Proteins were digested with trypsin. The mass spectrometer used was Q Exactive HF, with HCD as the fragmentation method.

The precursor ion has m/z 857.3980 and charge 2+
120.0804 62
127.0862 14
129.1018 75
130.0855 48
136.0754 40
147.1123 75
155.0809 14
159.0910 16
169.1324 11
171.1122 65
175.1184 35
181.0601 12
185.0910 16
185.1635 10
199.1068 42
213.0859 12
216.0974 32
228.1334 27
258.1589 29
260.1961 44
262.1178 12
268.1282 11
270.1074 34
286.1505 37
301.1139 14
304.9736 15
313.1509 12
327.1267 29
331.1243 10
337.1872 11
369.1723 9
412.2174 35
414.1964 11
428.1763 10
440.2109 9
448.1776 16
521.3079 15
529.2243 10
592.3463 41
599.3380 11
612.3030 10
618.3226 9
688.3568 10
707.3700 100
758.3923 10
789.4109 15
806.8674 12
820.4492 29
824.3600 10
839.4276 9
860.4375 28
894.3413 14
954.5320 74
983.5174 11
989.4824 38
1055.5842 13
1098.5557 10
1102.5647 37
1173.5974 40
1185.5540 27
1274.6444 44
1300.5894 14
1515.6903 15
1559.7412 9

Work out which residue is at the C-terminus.
Residue: lysine (K).

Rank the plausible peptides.
TPSQDSDYIN[+0.9840]ANFIK
Chance of being right: 99%

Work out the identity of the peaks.
mz,ion
120.0804,immonium F
129.1018,y1-H2O
130.0855,y1-NH3
136.0754,immonium Y
147.1123,y1
171.1122,a2
185.0910,PS internal
199.1068,b2
216.0974,SQ internal
260.1961,y2
262.1178,NF internal
268.1282,b3-H2O
301.1139,N[+0.9840]AN internal
313.1509,PSQ internal
331.1243,SQD internal
414.1964,b4
428.1763,PSQD internal
448.1776,N[+0.9840]ANF internal
521.3079,y4
529.2243,b5
592.3463,y5
707.3700,y6
806.8674,y14++
820.4492,y7
894.3413,b8
983.5174,y8
1098.5557,y9
1300.5894,y11
1515.6903,y13

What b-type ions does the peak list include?
b2, b4, b5 and b8.

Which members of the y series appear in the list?
y1, y2, y4, y5, y6, y7, y8, y9, y11, y13 and y14.